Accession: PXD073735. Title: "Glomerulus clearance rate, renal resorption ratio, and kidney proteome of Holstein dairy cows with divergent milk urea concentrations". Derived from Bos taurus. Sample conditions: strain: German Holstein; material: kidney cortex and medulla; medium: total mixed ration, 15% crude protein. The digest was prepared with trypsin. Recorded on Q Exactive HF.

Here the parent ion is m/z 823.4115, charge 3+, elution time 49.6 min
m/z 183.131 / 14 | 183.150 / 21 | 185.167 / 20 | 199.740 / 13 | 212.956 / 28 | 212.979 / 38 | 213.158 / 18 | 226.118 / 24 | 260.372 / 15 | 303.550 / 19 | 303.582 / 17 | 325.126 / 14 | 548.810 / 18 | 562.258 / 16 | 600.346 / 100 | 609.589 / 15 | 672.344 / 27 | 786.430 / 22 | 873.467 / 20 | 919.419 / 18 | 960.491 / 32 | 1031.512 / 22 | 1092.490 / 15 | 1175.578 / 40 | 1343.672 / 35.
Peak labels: 600.346 y6, 786.430 y7 +W, 873.467 y8 +S, 960.491 y9 +S, 1031.512 y10 +A, 1175.578 y12 +SG, 1343.672 y14 +PA, 672.344 y14^2, 213.158 b2 +IV, 185.167 a2, 226.118 int. PQ
Best candidate: IVSAGEQQSPQPASGASSWPITGGR [0.90]
Modified residues: none
Formula: C105H166N32O37
Error: +1.4 ppm
From protein: Lethal giant larvae homolog 1 (Drosophila) (LLGL1, A1A4K4)
Position in protein: 412-436
Observed mass: 2467.213 Da
Stretches of unproven order: I1-V2, S3-Q11, P12-A13, S14-G15, P20-R25